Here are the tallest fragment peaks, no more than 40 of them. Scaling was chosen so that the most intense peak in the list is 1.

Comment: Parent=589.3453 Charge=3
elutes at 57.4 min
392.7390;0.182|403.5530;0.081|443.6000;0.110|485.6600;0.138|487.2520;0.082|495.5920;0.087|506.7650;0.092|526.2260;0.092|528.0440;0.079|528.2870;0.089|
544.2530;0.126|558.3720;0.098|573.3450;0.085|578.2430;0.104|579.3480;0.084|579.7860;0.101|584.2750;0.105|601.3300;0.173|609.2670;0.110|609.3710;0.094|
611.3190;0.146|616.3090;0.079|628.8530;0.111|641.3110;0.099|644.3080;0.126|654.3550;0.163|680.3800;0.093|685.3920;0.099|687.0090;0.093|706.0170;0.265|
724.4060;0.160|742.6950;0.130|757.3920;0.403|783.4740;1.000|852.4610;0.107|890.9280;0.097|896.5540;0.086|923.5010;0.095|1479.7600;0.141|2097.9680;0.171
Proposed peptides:
1) TIQDWIIIPQLQGIK, 90%
Mods: none
Monoisotopic mass: 1765.0138 Da
Precursor error: +0.1 ppm
Intensity explained: 34%
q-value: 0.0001
Order taken from the database: T1-W5, P9-Q10, L11-K15
Ion assignments: y5 (558.3720), y7 (783.4740), y8 (896.5540), b5 (644.3080), b6 (757.3920), b7-H2O (852.4610), a5 (616.3090), internal-DWII (528.2870)

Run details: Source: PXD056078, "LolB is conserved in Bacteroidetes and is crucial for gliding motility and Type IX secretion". The sample derives from Flavobacterium johnsoniae. The proteins had been digested by trypsin. The data come from timsTOF Pro.